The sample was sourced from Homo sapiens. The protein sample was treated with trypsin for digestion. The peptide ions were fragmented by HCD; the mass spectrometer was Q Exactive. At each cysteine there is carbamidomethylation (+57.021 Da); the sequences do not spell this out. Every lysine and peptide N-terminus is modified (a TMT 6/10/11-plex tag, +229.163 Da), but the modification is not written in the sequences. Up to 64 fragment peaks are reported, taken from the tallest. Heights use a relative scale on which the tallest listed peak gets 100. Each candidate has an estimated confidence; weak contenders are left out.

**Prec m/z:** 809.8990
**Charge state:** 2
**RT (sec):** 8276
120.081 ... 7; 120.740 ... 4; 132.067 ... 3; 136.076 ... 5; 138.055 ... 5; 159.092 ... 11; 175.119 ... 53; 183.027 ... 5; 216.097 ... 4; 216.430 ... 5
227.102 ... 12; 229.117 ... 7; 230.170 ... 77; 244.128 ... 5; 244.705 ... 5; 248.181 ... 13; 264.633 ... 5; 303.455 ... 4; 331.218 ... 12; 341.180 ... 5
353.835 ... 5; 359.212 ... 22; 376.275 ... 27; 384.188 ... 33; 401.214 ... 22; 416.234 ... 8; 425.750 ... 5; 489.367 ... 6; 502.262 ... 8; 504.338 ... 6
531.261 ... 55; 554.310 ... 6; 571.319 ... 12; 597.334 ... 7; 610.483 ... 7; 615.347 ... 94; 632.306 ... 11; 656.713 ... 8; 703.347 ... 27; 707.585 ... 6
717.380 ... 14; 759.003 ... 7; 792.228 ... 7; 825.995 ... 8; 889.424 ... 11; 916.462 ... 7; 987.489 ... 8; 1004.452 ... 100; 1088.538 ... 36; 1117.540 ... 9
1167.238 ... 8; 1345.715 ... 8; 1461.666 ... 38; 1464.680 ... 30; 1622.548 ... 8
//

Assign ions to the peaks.
175.119 = y1 +R, 401.214 = y3 +PE, 502.262 = y4 +T, 615.347 = y5 +L, 987.489 = y8 +AWD, 1088.538 = y9 +T, 359.212 = b1 +E, 416.234 = b2 +G, 531.261 = b3 +D, 632.306 = b4 +T, 703.347 = b5 +A, 889.424 = b6 +W, 1004.452 = b7 +D, 1117.540 = b8 +L, 384.188 = y3-NH3, 597.334 = y5-H2O, 331.218 = a1, 227.102 = internal PE, 229.117 = internal DL, 159.092 = immonium W, 230.170 = tag ion

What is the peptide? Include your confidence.
EGDTAWDLTPER [99%]

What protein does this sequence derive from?
Histone-lysine N-methyltransferase EHMT2 (EHMT2, Q96KQ7), residues 883 to 894.